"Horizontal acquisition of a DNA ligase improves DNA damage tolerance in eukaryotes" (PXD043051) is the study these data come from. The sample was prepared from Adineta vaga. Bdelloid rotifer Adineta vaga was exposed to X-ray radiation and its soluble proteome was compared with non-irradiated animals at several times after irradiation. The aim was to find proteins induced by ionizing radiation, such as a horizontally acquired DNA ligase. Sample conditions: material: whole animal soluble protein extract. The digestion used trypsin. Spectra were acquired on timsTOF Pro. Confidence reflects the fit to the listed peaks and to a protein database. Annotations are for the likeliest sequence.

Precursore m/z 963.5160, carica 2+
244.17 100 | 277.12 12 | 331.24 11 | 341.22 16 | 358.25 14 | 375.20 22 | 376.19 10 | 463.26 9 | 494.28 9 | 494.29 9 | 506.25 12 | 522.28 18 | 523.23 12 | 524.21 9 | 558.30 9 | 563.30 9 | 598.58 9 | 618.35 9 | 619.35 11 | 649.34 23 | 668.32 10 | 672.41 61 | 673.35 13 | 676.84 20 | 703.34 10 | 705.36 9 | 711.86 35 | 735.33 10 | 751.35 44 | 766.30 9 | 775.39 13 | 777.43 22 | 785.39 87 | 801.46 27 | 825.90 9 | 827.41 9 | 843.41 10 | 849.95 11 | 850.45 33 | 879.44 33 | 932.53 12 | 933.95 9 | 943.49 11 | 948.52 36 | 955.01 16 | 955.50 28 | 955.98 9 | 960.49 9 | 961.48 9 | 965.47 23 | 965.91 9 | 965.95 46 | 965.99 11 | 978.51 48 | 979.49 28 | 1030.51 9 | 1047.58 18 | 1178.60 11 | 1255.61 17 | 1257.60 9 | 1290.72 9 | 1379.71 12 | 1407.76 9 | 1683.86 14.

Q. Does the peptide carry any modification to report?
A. Yes. What should be reported: deamidation on Q10.

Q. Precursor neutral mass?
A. From (m/z − 1.00728) × 2 we get 1925.017 Da.

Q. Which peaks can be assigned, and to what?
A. 244.17 y2 +PK, 672.41 y6, 801.46 y7 +Q[+0.9840], 948.52 y8 +F, 1047.58 y9 +V, 1290.72 y11 +DK, 849.95 y14(2+) +FFN, 375.20 b3 +LNF, 522.28 b4 +F, 751.35 b6 +ND, 879.44 b7 +K, 978.51 b8 +V, 563.30 b9(2+) +F, 711.86 b12(2+) +Q[+0.9840]PA, 785.39 b13(2+) +F, 960.49 b8-H2O, 961.48 b8-NH3, 703.34 b12-NH3(2+), 494.28 a4, 955.01 precursor-NH3(2+), 376.19 int(VFQ[+0.9840]), 524.21 int(FFND)

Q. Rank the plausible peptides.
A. LNFFNDKVFQ[+0.9840]PAFIPK
Confidence: 0.99

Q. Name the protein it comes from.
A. Uncharacterized protein (EDS130_LOCUS27060, A0A814YSF9, Adineta ricciae), residues 781 to 796; number of other genes with the same peptide: 3.

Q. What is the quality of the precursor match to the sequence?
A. Error in ppm: +4.5 (calculated m/z 963.5116).

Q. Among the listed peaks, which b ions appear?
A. b3, b4, b6, b7, b8, b9, b12 and b13.